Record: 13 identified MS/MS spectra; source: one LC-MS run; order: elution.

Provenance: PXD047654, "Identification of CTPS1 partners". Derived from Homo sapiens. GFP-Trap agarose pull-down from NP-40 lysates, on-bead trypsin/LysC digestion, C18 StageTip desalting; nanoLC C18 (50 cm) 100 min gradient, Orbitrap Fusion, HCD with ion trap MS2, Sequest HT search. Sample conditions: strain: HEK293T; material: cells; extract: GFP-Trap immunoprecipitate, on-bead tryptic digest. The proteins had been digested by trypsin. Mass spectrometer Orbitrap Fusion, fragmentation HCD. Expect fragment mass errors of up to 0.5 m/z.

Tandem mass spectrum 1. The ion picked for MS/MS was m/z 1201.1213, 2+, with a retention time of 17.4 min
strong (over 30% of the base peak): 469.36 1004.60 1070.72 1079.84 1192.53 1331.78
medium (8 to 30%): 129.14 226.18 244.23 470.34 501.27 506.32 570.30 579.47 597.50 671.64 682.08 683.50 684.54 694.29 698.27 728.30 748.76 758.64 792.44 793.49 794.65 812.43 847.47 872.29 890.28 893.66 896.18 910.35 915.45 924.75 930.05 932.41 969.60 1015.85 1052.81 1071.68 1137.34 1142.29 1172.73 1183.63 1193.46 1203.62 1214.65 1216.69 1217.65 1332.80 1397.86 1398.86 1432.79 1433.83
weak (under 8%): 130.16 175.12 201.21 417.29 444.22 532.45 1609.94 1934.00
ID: VSYRASQPDLVDTPTSSKPQPK
Certainty: confident
Modified residues: none; Taxon: Homo sapiens; Residues the ladder does not order: V1-R4, A5-Q7, P8-D9, L10-V11, P14-S16, P19-Q20, P21-K22
What each peak is: 244.23 = y2 | 469.36 = y4 | 597.50 = y5 | 684.54 = y6 | 969.60 = y9 | 1070.72 = y10 | 1397.86 = y13 | 1609.94 = y15 | 506.32 = b4 | 792.44 = b7 | 1004.60 = b9 | 1216.69 = b11 | 1331.78 = b12 | 1432.79 = b13 | 1079.84 = b20^2 | 129.14 = y1-H2O | 226.18 = y2-H2O | 579.47 = y5-H2O | 1192.53 = precursor-H2O^2 | 470.34 = y4+i | 793.49 = b7+i | 1071.68 = y10+i | 1217.65 = b11+i | 1332.80 = b12+i | 1398.86 = y13+i | 1433.83 = b13+i

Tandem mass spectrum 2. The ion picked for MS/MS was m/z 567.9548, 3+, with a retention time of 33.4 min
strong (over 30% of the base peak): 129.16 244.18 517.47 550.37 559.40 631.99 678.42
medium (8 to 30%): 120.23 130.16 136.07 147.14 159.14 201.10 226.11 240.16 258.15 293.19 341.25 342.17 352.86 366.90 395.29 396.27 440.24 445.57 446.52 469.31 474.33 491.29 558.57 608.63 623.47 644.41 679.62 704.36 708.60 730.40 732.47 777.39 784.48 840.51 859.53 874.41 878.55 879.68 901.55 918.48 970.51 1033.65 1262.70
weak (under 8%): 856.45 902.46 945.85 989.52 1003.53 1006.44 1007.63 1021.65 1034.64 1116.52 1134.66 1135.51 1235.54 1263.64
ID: HRYQFWDTQPVPK
Certainty: confident
Modified residues: none; Taxon: Homo sapiens; Residues the ladder does not order: H1-Y3, P10-V11
What each peak is: 147.14 = y1 | 244.18 = y2 | 784.48 = y7 | 970.51 = y8 | 559.40 = y9^2 | 623.47 = y10^2 | 293.19 = b4^2 | 732.47 = b5 | 366.90 = b5^2 | 918.48 = b6 | 517.47 = b7^2 | 1134.66 = b8 | 1262.70 = b9 | 631.99 = b9^2 | 129.16 = y1-H2O | 226.11 = y2-H2O | 550.37 = y5-H2O | 1116.52 = b8-H2O | 704.36 = a5 | 440.24 = y4 or b3-NH3 | 120.23 = immonium F | 136.07 = immonium Y | 159.14 = immonium W | 1135.51 = b8+i | 1263.64 = b9+i

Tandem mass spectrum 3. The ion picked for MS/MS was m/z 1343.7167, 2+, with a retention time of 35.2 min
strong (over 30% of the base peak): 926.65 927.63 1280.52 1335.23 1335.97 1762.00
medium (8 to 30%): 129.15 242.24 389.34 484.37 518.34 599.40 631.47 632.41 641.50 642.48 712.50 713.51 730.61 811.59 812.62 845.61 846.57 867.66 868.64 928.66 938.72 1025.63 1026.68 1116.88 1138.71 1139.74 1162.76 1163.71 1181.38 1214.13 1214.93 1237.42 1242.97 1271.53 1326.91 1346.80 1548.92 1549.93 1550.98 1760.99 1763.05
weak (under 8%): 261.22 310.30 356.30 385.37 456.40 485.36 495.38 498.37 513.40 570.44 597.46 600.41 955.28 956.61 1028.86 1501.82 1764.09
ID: LTLKGGAAVDPDSGLEHSAHVLEKGGK
Certainty: confident
Modified residues: none; Taxon: Homo sapiens; Residues the ladder does not order: L1-K4, P11-D12, S13-E16, S18-A19, G25-K27
What each peak is: 261.22 = y3 | 389.34 = y4 | 518.34 = y5 | 631.47 = y6 | 730.61 = y7 | 867.66 = y8 | 1025.63 = y10 | 1162.76 = y11 | 1548.92 = y15 | 1760.99 = y17 | 456.40 = b4 | 513.40 = b5 | 570.44 = b6 | 641.50 = b7 | 712.50 = b8 | 811.59 = b9 | 926.65 = b10 | 1138.71 = b12 | 1028.86 = b21^2 | 129.15 = y1-H2O | 310.30 = b3-H2O | 495.38 = b5-H2O | 938.72 = y9 or y18^2 | 632.41 = y6+i | 1139.74 = b12+i

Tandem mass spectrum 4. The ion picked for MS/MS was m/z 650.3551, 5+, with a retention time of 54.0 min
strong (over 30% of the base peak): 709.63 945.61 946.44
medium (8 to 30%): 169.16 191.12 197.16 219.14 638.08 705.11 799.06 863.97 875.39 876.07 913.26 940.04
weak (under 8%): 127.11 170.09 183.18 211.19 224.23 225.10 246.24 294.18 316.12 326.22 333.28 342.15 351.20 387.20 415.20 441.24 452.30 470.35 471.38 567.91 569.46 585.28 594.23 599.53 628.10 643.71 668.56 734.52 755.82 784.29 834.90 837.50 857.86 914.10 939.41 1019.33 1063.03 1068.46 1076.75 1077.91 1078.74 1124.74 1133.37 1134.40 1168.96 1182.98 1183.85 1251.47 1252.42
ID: M(+15.99)APVPLDDSNRPASLTKDRLLASTLVHSVK
Certainty: probable
Modified residues: oxidation on M1; Taxon: Homo sapiens; Residues the ladder does not order: M1-A2, P3-V4, D7-S14, L15-L25, S28-K30
What each peak is: 333.28 = y3 | 470.35 = y4 | 569.46 = y5 | 875.39 = y24^3 | 913.26 = y25^3 | 945.61 = y26^3 | 219.14 = b2 | 415.20 = b4 | 734.52 = b14^2 | 837.50 = b8-H2O | 191.12 = a2 | 471.38 = y4+i

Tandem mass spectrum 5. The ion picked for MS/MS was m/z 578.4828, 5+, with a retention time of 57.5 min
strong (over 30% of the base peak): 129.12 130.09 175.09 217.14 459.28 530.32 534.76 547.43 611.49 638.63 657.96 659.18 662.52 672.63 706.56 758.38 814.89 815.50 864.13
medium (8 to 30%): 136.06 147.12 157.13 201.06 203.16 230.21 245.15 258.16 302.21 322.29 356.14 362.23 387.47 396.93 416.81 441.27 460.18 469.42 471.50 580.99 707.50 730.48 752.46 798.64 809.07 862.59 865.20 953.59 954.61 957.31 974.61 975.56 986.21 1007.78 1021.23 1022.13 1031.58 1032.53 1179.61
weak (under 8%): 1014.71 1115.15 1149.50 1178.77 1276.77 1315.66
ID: DSPFGLSFVRFHSPPDKDEAEAPSQK
Certainty: confident
Modified residues: none; Taxon: Homo sapiens; Residues the ladder does not order: D1-S2, G5-L6, S7-S13, P15-K17, D18-E19, A20-E21, S24-Q25
What each peak is: 147.12 = y1 | 362.23 = y3 | 459.28 = y4 | 230.21 = y4^2 | 530.32 = y5 | 730.48 = y7 | 974.61 = y9 | 657.96 = y12^2 | 706.56 = y13^2 | 471.50 = y13^3 | 758.38 = y20^3 | 814.89 = y22^3 | 864.13 = y23^3 | 203.16 = b2 | 129.12 = y1-H2O | 258.16 = y2-NH3 | 441.27 = y4-H2O | 175.09 = a2 | 460.18 = y4+i | 975.56 = y9+i

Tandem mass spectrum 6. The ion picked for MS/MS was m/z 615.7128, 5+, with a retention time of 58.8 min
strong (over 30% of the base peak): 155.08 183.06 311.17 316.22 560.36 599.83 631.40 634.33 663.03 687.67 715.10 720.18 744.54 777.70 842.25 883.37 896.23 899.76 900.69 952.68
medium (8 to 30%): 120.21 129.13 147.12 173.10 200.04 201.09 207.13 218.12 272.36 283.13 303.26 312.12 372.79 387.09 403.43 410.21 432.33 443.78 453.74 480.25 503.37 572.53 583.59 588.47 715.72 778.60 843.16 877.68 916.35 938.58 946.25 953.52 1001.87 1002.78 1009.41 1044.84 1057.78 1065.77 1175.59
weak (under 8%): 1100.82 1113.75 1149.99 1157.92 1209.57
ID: EAQVNVRMDSFDEDLARPSGLLAQERK
Certainty: confident
Modified residues: none; Taxon: Homo sapiens; Residues the ladder does not order: E1-Q3, N5-F11, L15-L21
What each peak is: 147.12 = y1 | 303.26 = y2 | 432.33 = y3 | 560.36 = y4 | 631.40 = y5 | 316.22 = y5^2 | 744.54 = y6 | 372.79 = y6^2 | 720.18 = y13^2 | 777.70 = y14^2 | 842.25 = y15^2 | 899.76 = y16^2 | 883.37 = y23^3 | 916.35 = y24^3 | 129.13 = y1-H2O | 1209.57 = y21-NH3^2 | 183.06 = b2-H2O | 311.17 = b3-H2O | 410.21 = b4-H2O | 1113.75 = b10-NH3 | 1100.82 = b20-H2O^2 | 1157.92 = b21-NH3^2 | 173.10 = a2 | 120.21 = immonium F

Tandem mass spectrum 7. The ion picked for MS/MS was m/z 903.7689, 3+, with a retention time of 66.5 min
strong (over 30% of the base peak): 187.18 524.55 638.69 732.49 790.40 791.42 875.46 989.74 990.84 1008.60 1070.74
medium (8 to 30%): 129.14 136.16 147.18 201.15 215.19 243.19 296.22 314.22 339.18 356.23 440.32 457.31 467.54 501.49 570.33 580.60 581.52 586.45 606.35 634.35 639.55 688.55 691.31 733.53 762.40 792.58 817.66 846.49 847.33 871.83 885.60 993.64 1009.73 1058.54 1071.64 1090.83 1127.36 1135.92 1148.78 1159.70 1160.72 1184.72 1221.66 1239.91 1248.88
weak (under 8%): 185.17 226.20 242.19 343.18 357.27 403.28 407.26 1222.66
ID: TIQNLYDLDEDDDGIASVPTKQMK
Certainty: probable
Modified residues: none; Taxon: Homo sapiens; Residues the ladder does not order: T1-I2, Y6-D9, E10-D13, G14-V18, P19-M23
What each peak is: 147.18 = y1 | 732.49 = y6 | 1159.70 = y11 | 580.60 = y11^2 | 817.66 = y15^2 | 1070.74 = y19^2 | 1127.36 = y20^2 | 215.19 = b2 | 343.18 = b3 | 457.31 = b4 | 570.33 = b5 | 129.14 = y1-H2O | 440.32 = b4-NH3 | 1058.54 = b9-H2O | 187.18 = a2 | 989.74 = y9 or b18^2 | 136.16 = immonium Y

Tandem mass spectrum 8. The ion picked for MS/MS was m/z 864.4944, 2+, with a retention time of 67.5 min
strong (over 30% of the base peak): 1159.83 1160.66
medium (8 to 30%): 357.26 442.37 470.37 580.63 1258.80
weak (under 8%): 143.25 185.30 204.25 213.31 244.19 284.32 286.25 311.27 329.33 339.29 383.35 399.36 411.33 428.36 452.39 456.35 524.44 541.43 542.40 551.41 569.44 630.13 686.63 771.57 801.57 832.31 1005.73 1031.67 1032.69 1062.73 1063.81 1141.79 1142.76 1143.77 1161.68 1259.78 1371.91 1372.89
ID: ADGILVPGGFGIRGTLGK
Certainty: confident
Modified residues: none; Taxon: Homo sapiens; Residues the ladder does not order: A1-G3, G8-F10, G11-L16, G17-K18
What each peak is: 204.25 = y2 | 801.57 = y8 | 1062.73 = y11 | 1159.83 = y12 | 580.63 = y12^2 | 1258.80 = y13 | 630.13 = y13^2 | 1371.91 = y14 | 244.19 = b3 | 357.26 = b4 | 470.37 = b5 | 569.44 = b6 | 1141.79 = y12-H2O | 1142.76 = y12-NH3 | 339.29 = b4-H2O | 452.39 = b5-H2O | 551.41 = b6-H2O | 329.33 = a4 | 442.37 = a5 | 541.43 = a6 | 1063.81 = y11+i | 1143.77 = y12-NH3+i | 1160.66 = y12+i | 1259.78 = y13+i | 1372.89 = y14+i

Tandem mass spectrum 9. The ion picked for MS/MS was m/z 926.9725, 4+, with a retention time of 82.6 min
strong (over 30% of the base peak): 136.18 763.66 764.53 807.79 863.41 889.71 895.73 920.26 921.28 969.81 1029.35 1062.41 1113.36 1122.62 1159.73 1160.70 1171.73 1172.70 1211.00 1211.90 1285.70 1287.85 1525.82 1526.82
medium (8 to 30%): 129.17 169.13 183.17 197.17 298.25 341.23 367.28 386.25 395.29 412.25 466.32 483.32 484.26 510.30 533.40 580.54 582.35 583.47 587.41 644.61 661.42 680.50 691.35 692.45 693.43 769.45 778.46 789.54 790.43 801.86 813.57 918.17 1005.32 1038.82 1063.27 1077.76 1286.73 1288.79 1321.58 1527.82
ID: M(+15.99)KEIAEAYLGYPVTNAVITVPAYFNDSQRQATK
Certainty: probable
Modified residues: oxidation on M1; Taxon: Homo sapiens; Residues the ladder does not order: M1-A7, Y8-L9, P12-T14, T19-V20, P21-K33
What each peak is: 1525.82 = y13 | 763.66 = y13^2 | 863.41 = y15^2 | 920.26 = y16^2 | 969.81 = y17^2 | 1005.32 = y18^2 | 1062.41 = y19^2 | 1211.00 = y22^2 | 807.79 = y22^3 | 789.54 = b7 | 395.29 = b7^2 | 533.40 = b9^2 | 1122.62 = b10 | 1285.70 = b11 | 129.17 = y1-H2O | 136.18 = immonium Y | 1286.73 = b11+i | 1526.82 = y13+i

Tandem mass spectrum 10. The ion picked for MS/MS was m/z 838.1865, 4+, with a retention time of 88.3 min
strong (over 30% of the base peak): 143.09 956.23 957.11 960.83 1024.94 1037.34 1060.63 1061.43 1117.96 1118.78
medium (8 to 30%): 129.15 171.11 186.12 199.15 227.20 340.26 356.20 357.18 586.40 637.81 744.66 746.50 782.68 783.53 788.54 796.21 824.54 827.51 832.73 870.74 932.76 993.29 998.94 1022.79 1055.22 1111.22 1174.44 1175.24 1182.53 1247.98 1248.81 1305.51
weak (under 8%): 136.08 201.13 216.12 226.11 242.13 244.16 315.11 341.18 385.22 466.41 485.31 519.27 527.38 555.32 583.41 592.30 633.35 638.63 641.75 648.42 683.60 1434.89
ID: AVANESGLNFISVKGPELLNMYVGESERAVR
Certainty: probable
Modified residues: none; Taxon: Homo sapiens; Residues the ladder does not order: A1-V2, S6-N9, F10-I11, S12-V13, P16-R31
What each peak is: 960.83 = y17^2 | 1024.94 = y18^2 | 683.60 = y18^3 | 1117.96 = y20^2 | 1247.98 = y22^2 | 956.23 = y26^3 | 998.94 = y27^3 | 1037.34 = y28^3 | 1060.63 = y29^3 | 171.11 = b2 | 242.13 = b3 | 356.20 = b4 | 485.31 = b5 | 744.66 = b15^2 | 555.32 = b6-NH3 | 143.09 = a2 | 1174.44 = y21^2 or b22^2 | 136.08 = immonium Y

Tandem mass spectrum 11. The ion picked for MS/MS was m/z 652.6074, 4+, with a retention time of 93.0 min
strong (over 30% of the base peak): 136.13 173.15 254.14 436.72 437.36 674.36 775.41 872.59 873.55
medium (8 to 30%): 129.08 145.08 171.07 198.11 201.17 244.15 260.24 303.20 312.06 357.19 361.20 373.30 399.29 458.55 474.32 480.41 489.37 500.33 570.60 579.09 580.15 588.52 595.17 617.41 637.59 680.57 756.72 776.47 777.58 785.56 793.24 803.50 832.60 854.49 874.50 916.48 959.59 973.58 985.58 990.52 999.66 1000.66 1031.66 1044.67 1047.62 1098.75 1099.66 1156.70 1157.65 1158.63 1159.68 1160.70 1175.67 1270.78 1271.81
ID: ATVTAMIARELLYGGTSPTAETILK
Certainty: confident
Modified residues: none; Taxon: Homo sapiens; Residues the ladder does not order: A1-T2, V3-R9, Y13-T16, A20-E21, T22-I23, L24-K25
What each peak is: 260.24 = y2 | 474.32 = y4 | 674.36 = y6 | 775.41 = y7 | 872.59 = y8 | 436.72 = y8^2 | 959.59 = y9 | 480.41 = y9^2 | 173.15 = b2 | 458.55 = b9^2 | 1044.67 = b10 | 1157.65 = b11 | 1270.78 = b12 | 1099.66 = y11-H2O | 1156.70 = y12-H2O | 1159.68 = y22-H2O^2 | 254.14 = b3-H2O | 145.08 = a2 | 244.15 = a3 | 373.30 = y3 or b4 | 136.13 = immonium Y | 776.47 = y7+i | 873.55 = y8+i | 1158.63 = b11+i | 1271.81 = b12+i

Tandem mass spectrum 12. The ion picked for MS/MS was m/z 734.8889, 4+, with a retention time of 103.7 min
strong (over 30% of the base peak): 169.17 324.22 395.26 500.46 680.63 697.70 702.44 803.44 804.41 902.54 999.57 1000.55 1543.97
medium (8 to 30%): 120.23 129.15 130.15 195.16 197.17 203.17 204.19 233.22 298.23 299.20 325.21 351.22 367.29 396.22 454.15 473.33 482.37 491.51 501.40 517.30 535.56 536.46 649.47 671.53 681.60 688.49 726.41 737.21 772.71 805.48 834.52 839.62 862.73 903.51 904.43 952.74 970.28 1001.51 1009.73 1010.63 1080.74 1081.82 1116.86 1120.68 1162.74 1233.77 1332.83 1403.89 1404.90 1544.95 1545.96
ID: TTNFAGILSQGLRIAPPEAPVTGYMFGK
Certainty: confident
Modified residues: none; Taxon: Homo sapiens; Residues the ladder does not order: N3-I7, L8-Q10, G11-R13, P16-A19, G23-Y24, G27-K28
What each peak is: 204.19 = y2 | 351.22 = y3 | 482.37 = y4 | 702.44 = y6 | 803.44 = y7 | 902.54 = y8 | 999.57 = y9 | 500.46 = y9^2 | 697.70 = y13^2 | 952.74 = y18^2 | 1116.86 = y21^2 | 203.17 = b2 | 680.63 = b13^2 | 737.21 = b14^2 | 1543.97 = b15 | 772.71 = b15^2 | 129.15 = y1-H2O | 517.30 = b5-H2O | 688.49 = b7-NH3 or y13-H2O^2 | 120.23 = immonium F | 804.41 = y7+i | 903.51 = y8+i | 1000.55 = y9+i | 1544.95 = b15+i

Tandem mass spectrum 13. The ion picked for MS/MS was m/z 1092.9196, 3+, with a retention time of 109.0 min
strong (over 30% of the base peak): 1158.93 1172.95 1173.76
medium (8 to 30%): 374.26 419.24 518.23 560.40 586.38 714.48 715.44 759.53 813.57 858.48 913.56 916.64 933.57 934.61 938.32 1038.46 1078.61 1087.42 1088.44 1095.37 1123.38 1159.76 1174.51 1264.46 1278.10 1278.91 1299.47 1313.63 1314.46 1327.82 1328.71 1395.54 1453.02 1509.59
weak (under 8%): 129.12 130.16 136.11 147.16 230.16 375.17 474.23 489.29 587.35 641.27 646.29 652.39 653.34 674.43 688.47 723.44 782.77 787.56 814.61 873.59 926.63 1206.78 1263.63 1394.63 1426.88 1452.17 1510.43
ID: TGIREQLDAELLRYSESLLGVPIAYDNIK
Certainty: probable
Modified residues: none; Taxon: Homo sapiens; Residues the ladder does not order: T1-D8, A9-S15, S17-G20, P22-I23
What each peak is: 147.16 = y1 | 374.26 = y3 | 489.29 = y4 | 652.39 = y5 | 723.44 = y6 | 933.57 = y8 | 913.56 = b8 | 873.59 = b15^2 | 938.32 = b16^2 | 1123.38 = b20^2 | 1172.95 = b21^2 | 1278.10 = b23^2 | 1313.63 = b24^2 | 1394.63 = b25^2 | 1452.17 = b26^2 | 1509.59 = b27^2 | 129.12 = y1-H2O | 1038.46 = b18^2 or b28-H2O^3 | 136.11 = immonium Y | 934.61 = y8+i